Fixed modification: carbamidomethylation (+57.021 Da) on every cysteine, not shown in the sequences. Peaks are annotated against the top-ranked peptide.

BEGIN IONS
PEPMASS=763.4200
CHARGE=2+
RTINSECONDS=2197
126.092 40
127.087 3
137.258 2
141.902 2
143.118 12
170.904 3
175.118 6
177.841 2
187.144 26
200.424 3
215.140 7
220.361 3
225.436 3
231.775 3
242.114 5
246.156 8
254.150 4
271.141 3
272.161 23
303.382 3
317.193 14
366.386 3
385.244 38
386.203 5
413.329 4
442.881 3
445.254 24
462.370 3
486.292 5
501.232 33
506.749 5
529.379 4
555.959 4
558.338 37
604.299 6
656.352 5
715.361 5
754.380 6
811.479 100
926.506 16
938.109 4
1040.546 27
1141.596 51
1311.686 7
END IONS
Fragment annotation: 175.118 = y1 | 246.156 = y2 | 317.193 = y3 | 445.254 = y4 | 558.338 = y5 | 811.479 = y8 | 926.506 = y9 | 1040.546 = y10 | 1141.596 = y11 | 1311.686 = y12 | 656.352 = y12^2 | 215.140 = b2 | 385.244 = b3 | 486.292 = b4 | 715.361 = b6 | 187.144 = a2 | 254.150 = internal PGV | 271.141 = internal QAA | 272.161 = internal K(ac)T | 386.203 = internal K(ac)TN | 501.232 = internal K(ac)TND | 126.092 = immonium K(ac)-NH3 | 143.118 = immonium K(ac)
Top hit: TIK(ac)TNDPGVLQAAR
Certainty: medium, 80%
Alternatives: (ac)-TIKTNDPGVLQAAR (very low, 15%)
Source protein: Cystatin-F (CST7, O76096); Precursor neutral mass: 1524.825 Da

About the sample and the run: Organism: Homo sapiens. Protein cleavage by trypsin. Method used for fragmentation: HCD.